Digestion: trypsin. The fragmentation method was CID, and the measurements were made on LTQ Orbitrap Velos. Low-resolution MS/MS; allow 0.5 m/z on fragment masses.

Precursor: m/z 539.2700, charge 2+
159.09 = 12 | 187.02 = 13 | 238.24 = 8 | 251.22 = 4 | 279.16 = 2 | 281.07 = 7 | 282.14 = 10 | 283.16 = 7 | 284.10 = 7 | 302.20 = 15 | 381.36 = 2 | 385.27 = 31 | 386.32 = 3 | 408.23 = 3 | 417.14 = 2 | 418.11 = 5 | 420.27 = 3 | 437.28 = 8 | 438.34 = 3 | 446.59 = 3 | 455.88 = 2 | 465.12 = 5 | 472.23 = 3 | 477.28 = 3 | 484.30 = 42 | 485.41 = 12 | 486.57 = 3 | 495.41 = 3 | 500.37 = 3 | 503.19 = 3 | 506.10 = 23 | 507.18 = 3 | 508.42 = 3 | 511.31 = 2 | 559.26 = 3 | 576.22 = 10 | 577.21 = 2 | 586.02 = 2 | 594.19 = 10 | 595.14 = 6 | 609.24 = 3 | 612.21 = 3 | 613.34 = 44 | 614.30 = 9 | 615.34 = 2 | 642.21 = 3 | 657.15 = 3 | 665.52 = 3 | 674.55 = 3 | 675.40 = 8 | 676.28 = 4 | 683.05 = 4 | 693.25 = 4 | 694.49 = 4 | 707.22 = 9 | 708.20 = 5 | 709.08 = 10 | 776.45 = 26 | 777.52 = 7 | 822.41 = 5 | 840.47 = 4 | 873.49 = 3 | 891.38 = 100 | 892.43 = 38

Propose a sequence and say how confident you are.
SVDYEVFGR[+6.0201]
Reliability: 99%
Lower-ranked matches: -

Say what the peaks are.
238.24 y2
385.27 y3
484.30 y4
613.34 y5
776.45 y6
891.38 y7
187.02 b2
302.20 b3
465.12 b4
594.19 b5
693.25 b6
840.47 b7
873.49 y7-H2O
576.22 b5-H2O
675.40 b6-H2O
822.41 b7-H2O
159.09 a2
386.32 y3 M+1
485.41 y4 M+1
577.21 b5-H2O M+1
614.30 y5 M+1
676.28 b6-H2O M+1
777.52 y6 M+1
892.43 y7 M+1

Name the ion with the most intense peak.
At m/z 891.38 the ion is y7, which denotes the last 7 residues (DYEVFGR), charge 1+.